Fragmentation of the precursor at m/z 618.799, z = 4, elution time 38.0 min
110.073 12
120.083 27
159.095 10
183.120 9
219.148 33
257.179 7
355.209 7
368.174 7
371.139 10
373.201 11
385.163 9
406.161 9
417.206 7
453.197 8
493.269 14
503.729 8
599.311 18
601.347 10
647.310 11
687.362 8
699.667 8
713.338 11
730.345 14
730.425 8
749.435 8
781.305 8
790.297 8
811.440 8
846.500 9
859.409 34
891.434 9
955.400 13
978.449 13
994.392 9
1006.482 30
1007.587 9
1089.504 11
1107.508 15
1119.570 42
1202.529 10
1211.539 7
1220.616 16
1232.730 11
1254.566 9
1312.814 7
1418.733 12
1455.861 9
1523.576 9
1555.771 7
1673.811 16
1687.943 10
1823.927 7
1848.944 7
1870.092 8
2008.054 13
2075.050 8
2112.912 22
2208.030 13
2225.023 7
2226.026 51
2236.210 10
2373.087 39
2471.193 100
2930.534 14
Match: VFESWMHHWLLFEMSRHSL
Conf.: 99%
Other possibilities: none
PTMs: none | Formula: C116H162N30O27S2 | Monoisotopic mass: 2471.1667 Da | Backbone bonds with an ion: 11 of 18 | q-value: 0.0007 | From protein: HLA class II histocompatibility antigen gamma chain (CD74, P04233) | Residues whose order the peaks leave open: S4-W5, M6-H7, W9-L10, S15-L19
Marked peaks: 110.073 (imm. H) | 120.083 (imm. F) | 219.148 (a2) | 406.161 (internal MHH) | 503.729 (y8(2+)) | 599.311 (y5) | 699.667 (y16(3+)) | 713.338 (y6-17) | 730.345 (y6) | 859.409 (y7) | 1006.482 (y8) | 1119.570 (y9) | 1418.733 (y11) | 1555.771 (y12) | 1823.927 (y14) | 2208.030 (y17-18) | 2226.026 (y17) | 2373.087 (y18)

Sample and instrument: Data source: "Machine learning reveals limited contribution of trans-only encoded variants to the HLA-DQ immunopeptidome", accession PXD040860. The sample was obtained from Homo sapiens. Experimental condition: run type: fraction series; strain: IHW09013; material: HLA-homozygous B lymphoblastoid cells; medium: RPMI with 15% fetal bovine serum and sodium pyruvate; extract: HLA-DQ-bound peptides (SPVL3 antibody affinity eluate); fraction: RP-HPLC fraction 27. No protease was added before measurement. Mass spectrometer: TripleTOF 5600.